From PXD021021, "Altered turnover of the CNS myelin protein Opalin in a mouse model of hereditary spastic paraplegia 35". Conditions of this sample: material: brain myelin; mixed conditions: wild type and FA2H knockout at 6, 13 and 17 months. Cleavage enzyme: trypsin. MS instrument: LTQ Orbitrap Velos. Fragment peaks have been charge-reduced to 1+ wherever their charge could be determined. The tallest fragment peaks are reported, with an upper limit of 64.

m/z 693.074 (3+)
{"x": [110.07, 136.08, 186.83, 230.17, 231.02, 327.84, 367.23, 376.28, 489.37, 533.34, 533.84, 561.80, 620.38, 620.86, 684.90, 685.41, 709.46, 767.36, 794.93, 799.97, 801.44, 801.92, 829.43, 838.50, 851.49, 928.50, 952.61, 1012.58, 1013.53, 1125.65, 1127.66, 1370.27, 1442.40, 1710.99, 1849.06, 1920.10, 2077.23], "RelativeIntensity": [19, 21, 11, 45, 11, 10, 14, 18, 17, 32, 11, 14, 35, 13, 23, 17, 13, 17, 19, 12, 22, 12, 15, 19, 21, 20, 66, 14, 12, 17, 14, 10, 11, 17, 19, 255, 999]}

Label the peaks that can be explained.
mz,ion
2077.23,p
952.61,b4
230.17,intact tag
620.38,b6^2
533.34,b5^2
684.90,b7^2
851.49,b10^2
136.08,immonium Y
110.07,immonium H
794.93,b9^2
838.50,y5
376.28,y1
1125.65,y7
1710.99,y10
489.37,y2
367.23,b1
709.46,y4

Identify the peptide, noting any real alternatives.
1. (tmt)-HLK(tmt)DIC(pam)EGYLK(tmt) (prob. 99%)

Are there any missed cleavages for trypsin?
1 altogether: after K3.

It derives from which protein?
Rho guanine nucleotide exchange factor 9 (Arhgef9, Q3UTH8), residues 121 to 131.

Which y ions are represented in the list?
y1, y2, y4, y5, y7 and y10.

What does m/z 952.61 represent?
The ion at m/z 952.61 is b4, corresponding to the first 4 residues (HLKD), charge 1+.